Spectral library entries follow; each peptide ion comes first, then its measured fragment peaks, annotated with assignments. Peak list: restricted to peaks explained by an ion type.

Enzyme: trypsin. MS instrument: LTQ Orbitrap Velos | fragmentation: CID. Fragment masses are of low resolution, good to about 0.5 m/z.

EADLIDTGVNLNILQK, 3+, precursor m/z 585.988
```text
275.27: 129 = y2
388.34: 189 = y3
411.22: 319 = b4-H2O
457.79: 206 = b9++
471.44: 126 = y8++
501.45: 141 = y4
524.25: 591 = b5-H2O
525.25: 129 = b5-H2O isotope
542.44: 260 = b5
550.39: 263 = y10++
571.42: 405 = b11++
607.83: 829 = y11++
615.42: 508 = y5
616.46: 210 = y5 isotope
664.47: 999 = y12++
684.90: 470 = b13++
728.45: 396 = y6
741.43: 231 = b14++
815.35: 284 = b8
842.60: 596 = y7
914.58: 176 = b9
1028.65: 161 = b10
```
Conf.: 99%

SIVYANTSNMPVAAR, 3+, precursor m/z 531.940
```text
173.11: 80 = a2
201.10: 106 = b2
257.14: 191 = y5++
300.13: 116 = b3
317.13: 45 = y3
416.26: 64 = y4
418.71: 81 = b8++
466.80: 118 = b9-H2O++
473.58: 98 = y9++
475.53: 107 = b9++
506.24: 47 = a5
513.31: 999 = y5
514.37: 380 = y5 isotope
541.54: 83 = b10++
566.45: 61 = y11++
644.37: 76 = y6
647.99: 295 = y12++
697.53: 778 = y13++
758.34: 178 = y7
759.41: 65 = y7 isotope
950.40: 198 = b9
951.43: 97 = b9 isotope
1081.50: 65 = b10
```
Conf.: 99%